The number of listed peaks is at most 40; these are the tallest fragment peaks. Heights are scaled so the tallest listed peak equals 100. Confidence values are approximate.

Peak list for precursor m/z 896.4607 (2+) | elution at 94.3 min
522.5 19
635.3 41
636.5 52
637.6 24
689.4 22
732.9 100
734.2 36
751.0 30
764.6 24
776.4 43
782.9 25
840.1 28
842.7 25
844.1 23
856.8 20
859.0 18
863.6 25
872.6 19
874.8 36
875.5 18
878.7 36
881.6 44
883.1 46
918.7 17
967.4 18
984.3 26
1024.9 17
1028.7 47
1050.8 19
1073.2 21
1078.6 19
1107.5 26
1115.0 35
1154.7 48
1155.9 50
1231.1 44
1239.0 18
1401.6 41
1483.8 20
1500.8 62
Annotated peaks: 636.5 -> b5-H2O; 637.6 -> b5-H2O M+1; 751.0 -> b12^2; 764.6 -> y6; 844.1 -> b13^2; 863.6 -> b7-H2O; 881.6 -> b7; 1028.7 -> b8; 1107.5 -> b9-H2O; 1239.0 -> b10; 1401.6 -> b11; 1483.8 -> b12-NH3 or y12-NH3; 1500.8 -> y12
Likeliest peptide: KYSQFINFPIYVWS [toss-up]
Measured neutral mass: 1790.907 Da

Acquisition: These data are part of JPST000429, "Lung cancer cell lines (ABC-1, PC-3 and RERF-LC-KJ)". The sample was sourced from Homo sapiens. Recorded for this sample: strain: PC-3; material: cells; health: lung adenocarcinoma. The digesting enzyme was trypsin. Run on LTQ Orbitrap, fragmented with CID. The fragment scans are low resolution (about ±0.5 m/z).